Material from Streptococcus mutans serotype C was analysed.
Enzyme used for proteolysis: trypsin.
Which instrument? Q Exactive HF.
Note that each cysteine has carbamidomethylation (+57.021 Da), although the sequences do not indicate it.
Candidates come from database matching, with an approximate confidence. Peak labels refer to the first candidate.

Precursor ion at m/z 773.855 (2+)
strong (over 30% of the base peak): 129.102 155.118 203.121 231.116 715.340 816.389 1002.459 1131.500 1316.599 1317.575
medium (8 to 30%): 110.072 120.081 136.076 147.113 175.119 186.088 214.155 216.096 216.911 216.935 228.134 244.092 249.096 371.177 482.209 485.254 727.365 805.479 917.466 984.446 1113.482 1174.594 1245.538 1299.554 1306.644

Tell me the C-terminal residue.
Arginine, i.e. R.

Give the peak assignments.
1002.459 (y7+) | 203.121 (a2+) | 816.389 (y6+) | 1316.599 (y10+) | 231.116 (b2+) | 715.340 (y5+) | 1131.500 (y8+) | 136.076 (imm. Y) | 1245.538 (y9+) | 175.119 (y1+) | 120.081 (imm. F) | 244.092 (int. NE) | 216.096 (int. NE-CO) | 1113.482 (y8-H2O+) | 485.254 (y3+) | 1299.554 (y10-NH3+) | 984.446 (y7-H2O+) | 186.088 (int. AN)

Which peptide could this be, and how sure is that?
VMANEWTTEYFR [99%]